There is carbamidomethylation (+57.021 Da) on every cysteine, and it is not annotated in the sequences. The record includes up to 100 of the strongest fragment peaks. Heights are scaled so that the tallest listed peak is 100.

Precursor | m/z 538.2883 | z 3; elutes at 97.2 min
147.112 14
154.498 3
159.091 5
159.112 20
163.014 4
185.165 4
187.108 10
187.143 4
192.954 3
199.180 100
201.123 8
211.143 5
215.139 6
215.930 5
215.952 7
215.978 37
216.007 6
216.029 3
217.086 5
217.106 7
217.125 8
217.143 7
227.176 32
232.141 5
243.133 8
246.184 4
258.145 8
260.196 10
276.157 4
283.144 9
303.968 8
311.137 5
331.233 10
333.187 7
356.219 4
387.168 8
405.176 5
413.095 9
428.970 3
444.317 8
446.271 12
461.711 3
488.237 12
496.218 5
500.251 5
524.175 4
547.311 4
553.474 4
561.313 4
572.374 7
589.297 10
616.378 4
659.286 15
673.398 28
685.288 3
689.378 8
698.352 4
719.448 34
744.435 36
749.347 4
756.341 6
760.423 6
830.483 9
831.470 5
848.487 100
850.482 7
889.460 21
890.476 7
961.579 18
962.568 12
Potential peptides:
* FYAYNPLAGGLLTGR | 99%
Mods: none
Chemical formula: C76H113N19O20
Calculated mass: 1611.8409 Da
Mass error: +1.3 ppm
Matched intensity: 16%
Fragment annotation: [(232.141, "y2"), (333.187, "y3"), (446.271, "y4"), (616.378, "y6"), (673.398, "y7"), (744.435, "y8"), (311.137, "b2"), (659.286, "b5"), (756.341, "b6"), (283.144, "a2")]
Apparently also in the isolation window: LLEFQLALK (2+), giving y1 147.112, b2 227.176, y2 260.196, y3 331.233, b3 356.219, y4 444.317, y5 572.374, y6 719.448, y7 848.487

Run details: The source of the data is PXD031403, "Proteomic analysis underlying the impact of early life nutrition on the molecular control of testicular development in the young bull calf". This one is from Bos taurus. Conditions of this sample: material: testes parenchyma. Protein cleavage by trypsin. Recorded with HCD fragmentation (instrument: Q Exactive).